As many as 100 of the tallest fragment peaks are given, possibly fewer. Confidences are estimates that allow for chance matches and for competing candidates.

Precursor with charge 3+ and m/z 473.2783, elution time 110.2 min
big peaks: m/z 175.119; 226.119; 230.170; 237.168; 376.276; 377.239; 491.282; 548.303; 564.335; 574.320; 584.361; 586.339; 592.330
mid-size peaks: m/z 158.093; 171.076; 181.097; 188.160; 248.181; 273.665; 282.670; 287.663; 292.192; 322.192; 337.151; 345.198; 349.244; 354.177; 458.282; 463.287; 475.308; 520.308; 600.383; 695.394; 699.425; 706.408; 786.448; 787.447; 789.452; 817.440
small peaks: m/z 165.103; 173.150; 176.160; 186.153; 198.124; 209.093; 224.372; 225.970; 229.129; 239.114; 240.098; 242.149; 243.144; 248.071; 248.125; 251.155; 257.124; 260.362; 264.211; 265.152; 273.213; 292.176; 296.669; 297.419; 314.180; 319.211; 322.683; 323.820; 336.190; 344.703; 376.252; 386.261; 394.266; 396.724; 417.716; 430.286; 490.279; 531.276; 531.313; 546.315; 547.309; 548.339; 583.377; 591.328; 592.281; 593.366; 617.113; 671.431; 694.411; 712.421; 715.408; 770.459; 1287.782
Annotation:
  376.276 y1 +K[TMT6plex]
  237.168 y2^2+ +P
  377.239 b1 +[TMT6plex]-F
  491.282 b2 +N
  592.330 b3 +T
  817.440 b5 +PQ
  583.377 y3-H2O
  584.361 y3-NH3
  712.421 y4-NH3
  574.320 b3-H2O
  349.244 a1
  463.287 a2
  564.335 a3
  198.124 internal-PQ-CO
  226.119 internal-PQ
  229.129 internal-QQ-CO
  257.124 internal-QQ
  354.177 internal-PQQ
  230.170 tag ion
Best match: [TMT6plex]-FNTPQQPK[TMT6plex]
Confidence: secure, 98%
Also possible: -
Modified residues: a TMT 6/10/11-plex tag on the N-terminus and a TMT 6/10/11-plex tag on K8
Chemical formula: C59[13C]8H106N14[15N]2O17
Monoisotopic mass: 1416.8131 Da
Error: -0.0 ppm
Cleavages seen: 6 of 7
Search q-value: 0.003
Source protein: Obg-like ATPase 1 (OLA1, Q9NTK5)
Neutral mass: 1416.813 Da
Residues whose order the peaks leave open: P4-Q5

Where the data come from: Sample from Homo sapiens. Proteolysis: trypsin. Spectra from Q Exactive, fragmentation method HCD.